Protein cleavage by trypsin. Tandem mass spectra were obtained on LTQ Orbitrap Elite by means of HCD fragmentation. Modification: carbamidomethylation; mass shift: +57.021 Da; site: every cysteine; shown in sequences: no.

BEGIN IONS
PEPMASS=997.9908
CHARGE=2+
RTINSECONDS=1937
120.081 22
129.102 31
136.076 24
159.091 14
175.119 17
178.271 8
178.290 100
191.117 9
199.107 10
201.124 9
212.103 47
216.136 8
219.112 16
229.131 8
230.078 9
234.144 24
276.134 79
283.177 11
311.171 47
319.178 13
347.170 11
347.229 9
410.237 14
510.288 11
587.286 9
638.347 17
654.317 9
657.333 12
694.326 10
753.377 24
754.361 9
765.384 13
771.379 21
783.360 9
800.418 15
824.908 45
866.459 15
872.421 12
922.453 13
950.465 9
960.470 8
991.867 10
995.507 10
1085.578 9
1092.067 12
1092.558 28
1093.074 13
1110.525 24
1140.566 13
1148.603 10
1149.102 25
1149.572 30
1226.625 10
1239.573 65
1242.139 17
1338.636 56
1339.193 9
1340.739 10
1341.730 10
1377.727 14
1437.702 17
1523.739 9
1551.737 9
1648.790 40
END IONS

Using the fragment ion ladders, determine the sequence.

Precursor m/z 997.9908, charge 2+, neutral mass 1993.967 Da.

y ladder (C-terminus first), start = water + proton (19.018):
y2 234.144: +215.126 = a gap (could be K + S, in either order)
y3 347.229: +113.085 = L/I
y4 510.288: +163.059 = Y
y5 638.347: +128.059 = Q
y6 753.377: +115.030 = D
y7 866.459: +113.082 = L/I
y8 995.507: +129.048 = E
y9 1110.525: +115.018 = D
y10 1239.573: +129.048 = E
y11 1338.636: +99.063 = V
y12 1437.702: +99.066 = V
y13 1551.737: +114.035 = N
y14 1648.790: +97.053 = P
Subtracting the last y ion from MH+: 346.18 = residues left unassigned

In the b series, reading runs from the N-terminus and begins at a proton (1.007):
b2 219.112: +218.105 = a gap (could be A + F, in either order)
b3 276.134: +57.022 = G
b4 347.170: +71.036 = A
b(n) 657.333: +310.163 = residues left unassigned

These steps get as far as [218.105]GAPNVVEDELDQYL[215.126], leaving the gaps open. I and L are not distinguished.

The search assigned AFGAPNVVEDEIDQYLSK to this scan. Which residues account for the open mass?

The gap of 218.105 is AF, calculated 218.106.
The gap of 215.126 is SK, calculated 215.127.
Calculated mass 1993.963 Da; observed 1993.967 Da.

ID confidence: near certain, 99%
Ions assigned: imm. F at 120.081 | y1-H2O at 129.102 | imm. Y at 136.076 | a2 at 191.117 | int LS at 201.124 | int PN at 212.103 | y2-H2O at 216.136 | b2 at 219.112 | y2 at 234.144 | b3 at 276.134 | int PNV at 311.171 | a4 at 319.178 | b4 at 347.170 | y3 at 347.229 | int PNVV at 410.237 | y4 at 510.288 | y5 at 638.347 | b7 at 657.333 | y6 at 753.377 | y14++ at 824.908 | y7 at 866.459 | y8 at 995.507 | y9 at 1110.525 | y10 at 1239.573 | y11 at 1338.636 | y12 at 1437.702 | y13 at 1551.737 | y14 at 1648.790